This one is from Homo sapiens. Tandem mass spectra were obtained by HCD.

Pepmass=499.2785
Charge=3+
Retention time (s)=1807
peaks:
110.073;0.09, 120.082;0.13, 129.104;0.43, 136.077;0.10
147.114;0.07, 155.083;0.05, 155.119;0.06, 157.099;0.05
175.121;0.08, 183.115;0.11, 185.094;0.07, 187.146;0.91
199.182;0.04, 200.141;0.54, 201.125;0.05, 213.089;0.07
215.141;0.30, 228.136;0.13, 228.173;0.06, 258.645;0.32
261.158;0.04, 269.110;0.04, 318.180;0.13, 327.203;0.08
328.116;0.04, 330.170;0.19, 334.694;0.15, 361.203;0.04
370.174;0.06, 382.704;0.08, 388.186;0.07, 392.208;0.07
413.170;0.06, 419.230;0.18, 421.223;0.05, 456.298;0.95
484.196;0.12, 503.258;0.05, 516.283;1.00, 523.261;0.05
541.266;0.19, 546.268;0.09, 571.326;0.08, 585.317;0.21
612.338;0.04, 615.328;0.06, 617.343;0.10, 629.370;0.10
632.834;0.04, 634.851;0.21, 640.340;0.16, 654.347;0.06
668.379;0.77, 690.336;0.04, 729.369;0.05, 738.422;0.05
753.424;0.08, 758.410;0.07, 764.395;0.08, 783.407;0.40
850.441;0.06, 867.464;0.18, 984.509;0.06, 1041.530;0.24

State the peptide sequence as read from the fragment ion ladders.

At charge 3+, a precursor m/z of 499.2785 gives a neutral mass of 1494.814 Da.

Reading the y ions from the C-terminus, with water plus a proton (19.018) as the start:
y1 147.114: +128.096 = K
y2 261.158: +114.044 = N
y3 318.180: +57.022 = G
y4 419.230: +101.050 = T
y5 516.283: +97.053 = P
y6 629.370: +113.087 = L/I
y7 758.410: +129.040 = E
y9 984.509: +226.099 = perhaps E + P (order unknown)
y10 1041.530: +57.021 = G
What is left from the last y ion to MH+: 454.29 = an unassigned stretch

b ions in order from the N-terminus, measured from a proton (1.007):
b2 228.136: +227.129 = perhaps A + R, or L/I + N, or Q + V (order unknown)
b3 327.203: +99.067 = V
b ion 738.422: +411.219 = an unassigned stretch
b ion 867.464: +129.042 = E

The complement of y 1041.530 lies 128.10 from b 327.203: K

From these steps alone: <227.129>VKG<226.099>ELPTGNK. L = Leu or Ile.

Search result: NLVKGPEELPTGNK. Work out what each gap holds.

The gap of 227.129 is NL, calculated 227.127.
The gap of 226.099 is PE, calculated 226.095.
Peptide mass: 1494.804 Da (calculated).

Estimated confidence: 0.99
Peak assignments: 147.114 y1; 261.158 y2; 318.180 y3; 419.230 y4; 516.283 y5; 258.645 y5 2+; 629.370 y6; 758.410 y7; 984.509 y9; 1041.530 y10; 585.317 y11 2+; 634.851 y12 2+; 228.136 b2; 327.203 b3; 738.422 b7; 867.464 b8; 129.104 y1-H2O; 612.338 y6-NH3; 361.203 b7-NH3 2+; 850.441 b8-NH3; 200.141 a2; 370.174 int(PTGN); 413.170 int(GPEE)